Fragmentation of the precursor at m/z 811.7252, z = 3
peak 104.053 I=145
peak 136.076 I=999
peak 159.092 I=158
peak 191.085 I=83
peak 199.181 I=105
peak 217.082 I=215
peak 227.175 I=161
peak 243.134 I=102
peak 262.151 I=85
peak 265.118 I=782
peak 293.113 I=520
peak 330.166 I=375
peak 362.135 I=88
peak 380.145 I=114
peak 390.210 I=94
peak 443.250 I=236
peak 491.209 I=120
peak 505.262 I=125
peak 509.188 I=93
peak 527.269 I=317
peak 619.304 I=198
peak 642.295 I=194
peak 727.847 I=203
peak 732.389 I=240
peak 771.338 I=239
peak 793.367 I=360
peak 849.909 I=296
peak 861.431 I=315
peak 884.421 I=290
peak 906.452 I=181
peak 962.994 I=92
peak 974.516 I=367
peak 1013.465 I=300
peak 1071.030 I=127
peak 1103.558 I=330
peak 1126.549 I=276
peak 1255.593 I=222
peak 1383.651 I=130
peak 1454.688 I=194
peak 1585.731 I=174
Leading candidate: YESELLIMAQELELEDHQSR
Conf.: 99%
PTMs: none; Molecular formula: C104H165N27O38S; Calculated mass: 2432.1530 Da; Backbone bonds with an ion: 17 of 19; Observed mass: 2432.154 Da; Order taken from the database: Y1-E2, S19-R20
Annotated peaks:
y2 +SR 262.15
y3 +Q 390.21
y4 +H 527.27
y5 +D 642.30
y6 +E 771.34
y7 +L 884.42
y8 +E 1013.47
y9 +L 1126.55
y10 +E 1255.59
y11 +Q 1383.65
y12 +A 1454.69
y12^2 727.85
y13 +M 1585.73
y13^2 793.37
y14^2 +I 849.91
y15^2 +L 906.45
y16^2 +L 962.99
y18^2 +SE 1071.03
b2 +YE 293.11
b3 +S 380.15
b4 +E 509.19
b3-18 362.14
a2 265.12
int LL-28 199.18
int ES 217.08
int LL 227.18
int EL 243.13
int SEL 330.17
int SELL 443.25
immonium M 104.05
immonium Y 136.08

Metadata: The biological source of the sample is Homo sapiens. Recorded for this sample: material: bladder tissue; method: LC-MS/MS, Q Exactive HF. Digested with trypsin. Frag. method: HCD.